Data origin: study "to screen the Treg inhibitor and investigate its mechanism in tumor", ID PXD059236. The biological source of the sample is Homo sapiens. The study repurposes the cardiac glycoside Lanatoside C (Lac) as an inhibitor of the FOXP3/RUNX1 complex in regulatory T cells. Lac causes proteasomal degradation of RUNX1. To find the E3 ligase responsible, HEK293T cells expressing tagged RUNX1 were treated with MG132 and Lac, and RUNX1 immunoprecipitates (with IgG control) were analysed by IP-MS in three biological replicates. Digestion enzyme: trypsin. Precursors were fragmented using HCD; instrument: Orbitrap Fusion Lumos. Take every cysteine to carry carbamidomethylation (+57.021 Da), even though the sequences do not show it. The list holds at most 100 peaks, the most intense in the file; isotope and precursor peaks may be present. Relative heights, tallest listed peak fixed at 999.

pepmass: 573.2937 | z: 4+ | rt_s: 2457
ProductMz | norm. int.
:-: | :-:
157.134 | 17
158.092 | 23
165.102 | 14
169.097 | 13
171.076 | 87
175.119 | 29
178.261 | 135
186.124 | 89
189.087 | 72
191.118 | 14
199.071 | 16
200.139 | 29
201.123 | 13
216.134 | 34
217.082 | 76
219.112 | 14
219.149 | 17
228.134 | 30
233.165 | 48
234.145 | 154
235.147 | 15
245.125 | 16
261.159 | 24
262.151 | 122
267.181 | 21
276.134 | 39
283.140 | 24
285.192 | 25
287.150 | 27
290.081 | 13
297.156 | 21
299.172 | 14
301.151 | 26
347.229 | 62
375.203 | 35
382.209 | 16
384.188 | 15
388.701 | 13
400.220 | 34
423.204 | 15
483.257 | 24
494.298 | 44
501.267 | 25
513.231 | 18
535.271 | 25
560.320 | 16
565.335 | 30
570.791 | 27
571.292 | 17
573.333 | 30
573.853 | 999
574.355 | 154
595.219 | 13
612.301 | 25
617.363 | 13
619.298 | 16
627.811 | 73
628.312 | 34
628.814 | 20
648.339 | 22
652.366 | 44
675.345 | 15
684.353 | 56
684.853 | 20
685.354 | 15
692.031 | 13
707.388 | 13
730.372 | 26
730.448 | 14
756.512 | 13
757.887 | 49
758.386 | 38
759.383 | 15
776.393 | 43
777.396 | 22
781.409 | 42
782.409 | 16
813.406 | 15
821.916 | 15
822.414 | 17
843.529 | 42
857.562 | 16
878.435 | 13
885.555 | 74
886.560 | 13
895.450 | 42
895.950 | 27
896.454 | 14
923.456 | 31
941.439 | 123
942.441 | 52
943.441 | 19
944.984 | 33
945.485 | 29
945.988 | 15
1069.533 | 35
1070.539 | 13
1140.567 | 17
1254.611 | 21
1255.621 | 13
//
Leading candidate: TDGKVFQFLNAKCESAFLSK
Confidence: 99%
Precursor error: -0.3 ppm
Explained intensity: 52%
Backbone bonds with an ion: 17 of 19
From protein: Large ribosomal subunit protein eL24 (RPL24, P83731)
Location: 24-43
Protein's organism: Homo sapiens
Measured neutral mass: 2289.146 Da
Residues whose order the peaks leave open: G3-K4, S19-K20
Identified fragments: 234.15 y2; 347.23 y3; 494.30 y4; 565.34 y5; 652.37 y6; 781.41 y7; 941.44 y8; 1069.53 y9; 535.27 y9++; 1140.57 y10; 570.79 y10++; 1254.61 y11; 627.81 y11++; 684.35 y12++; 757.89 y13++; 821.92 y14++; 895.45 y15++; 944.98 y16++; 692.03 y18+++; 730.37 y19+++; 217.08 b2; 501.27 b5; 648.34 b6; 776.39 b7; 388.70 b7++; 923.46 b8; 216.13 y2-H2O; 619.30 y11-NH3++; 675.35 y12-H2O++; 813.41 y14-NH3++; 199.07 b2-H2O; 384.19 b4-H2O; 483.26 b5-H2O; 189.09 a2; 186.12 int(GK); 191.12 int(AF-CO); 200.14 int(AK); 201.12 int(LS); 219.11 int(AF); 228.13 int(LN); 233.17 int(FL-CO); 261.16 int(FL); 276.13 int(FQ); 285.19 int(GKV); 290.08 int(CE); 299.17 int(LNA); 301.15 int(DGK); 375.20 int(VFQ); 400.22 int(DGKV); 423.20 int(FQF); 235.15 y2 M+1; 571.29 y10++ M+1; 628.31 y11++ M+1; 628.81 y11++ M+2; 684.85 y12++ M+1; 685.35 y12++ M+2; 758.39 y13++ M+1; 777.40 b7 M+1; 782.41 y7 M+1; 822.41 y14++ M+1; 895.95 y15++ M+1; 896.45 y15++ M+2; 942.44 y8 M+1; 943.44 y8 M+2; 945.49 y16++ M+1; 945.99 y16++ M+2; 1070.54 y9 M+1; 1255.62 y11 M+1